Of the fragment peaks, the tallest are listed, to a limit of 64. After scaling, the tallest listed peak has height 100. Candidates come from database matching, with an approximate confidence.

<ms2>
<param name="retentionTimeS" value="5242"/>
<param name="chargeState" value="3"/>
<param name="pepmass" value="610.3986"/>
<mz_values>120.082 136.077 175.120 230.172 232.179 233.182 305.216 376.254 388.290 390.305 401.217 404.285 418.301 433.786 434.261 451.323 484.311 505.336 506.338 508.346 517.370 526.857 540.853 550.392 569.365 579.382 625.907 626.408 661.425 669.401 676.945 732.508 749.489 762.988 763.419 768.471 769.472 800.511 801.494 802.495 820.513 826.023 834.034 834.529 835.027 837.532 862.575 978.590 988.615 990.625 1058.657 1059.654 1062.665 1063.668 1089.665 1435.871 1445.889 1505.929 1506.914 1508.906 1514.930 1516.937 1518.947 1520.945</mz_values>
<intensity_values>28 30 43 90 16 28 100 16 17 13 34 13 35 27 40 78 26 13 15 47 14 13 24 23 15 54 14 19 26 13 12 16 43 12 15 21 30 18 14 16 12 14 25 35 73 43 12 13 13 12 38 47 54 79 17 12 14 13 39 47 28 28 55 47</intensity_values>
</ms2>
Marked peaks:
305.216  whole tag
433.786  b2 2+
434.261  b1
451.323  y1
484.311  b3 2+
508.346  y2
540.853  b4 2+
569.365  b5 2+
579.382  y3
625.907  b6 2+
626.408  b6 2+ isotope
661.425  b7 2+
749.489  y5
862.575  y6
1063.668  b4-NH3
Match: (tmtpro)-EK(tmtpro)TLGLAGK(tmtpro)
Certainty: firm
Modified residues: a TMTpro tag on the N-terminus, a TMTpro tag on K2 and a TMTpro tag on K9 | Precursor mass error: +7.4 ppm | Matched intensity: 32% | Species: Mus musculus

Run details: Species sampled: Mus musculus. Digestion protease: trypsin. MS instrument: Orbitrap Exploris 480 | fragmentation: HCD.